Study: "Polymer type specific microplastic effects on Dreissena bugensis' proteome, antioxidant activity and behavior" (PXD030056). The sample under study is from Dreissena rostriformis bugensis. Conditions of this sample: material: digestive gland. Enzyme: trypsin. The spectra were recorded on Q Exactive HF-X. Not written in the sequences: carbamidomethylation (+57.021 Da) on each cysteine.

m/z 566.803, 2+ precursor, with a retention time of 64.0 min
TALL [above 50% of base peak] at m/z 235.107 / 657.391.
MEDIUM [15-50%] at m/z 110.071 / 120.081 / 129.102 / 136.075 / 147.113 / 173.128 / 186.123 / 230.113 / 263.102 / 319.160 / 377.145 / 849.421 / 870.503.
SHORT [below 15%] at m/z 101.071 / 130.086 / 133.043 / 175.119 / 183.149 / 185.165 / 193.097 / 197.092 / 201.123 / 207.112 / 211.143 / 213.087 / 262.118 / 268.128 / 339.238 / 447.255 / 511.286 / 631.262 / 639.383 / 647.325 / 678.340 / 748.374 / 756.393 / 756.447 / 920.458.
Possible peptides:
* DFNVPLKGDK (prob. 99%)
PTMs: none
Chemical formula: C51H81N13O16
Share of listed intensity explained: 63%
Measured neutral mass: 1131.591 Da
Marked peaks:
- 120.08: imm F
- 129.10: y1-H2O
- 130.09: y1-NH3
- 147.11: y1
- 183.15: int(PL-CO)
- 186.12: int(KG)
- 211.14: int(PL)
- 235.11: a2
- 262.12: int(FN)
- 263.10: b2
- 319.16: y3
- 339.24: int(PLK)
- 377.15: b3
- 447.26: y4
- 511.29: int(PLKGD)
- 639.38: y6-H2O
- 657.39: y6
- 870.50: y8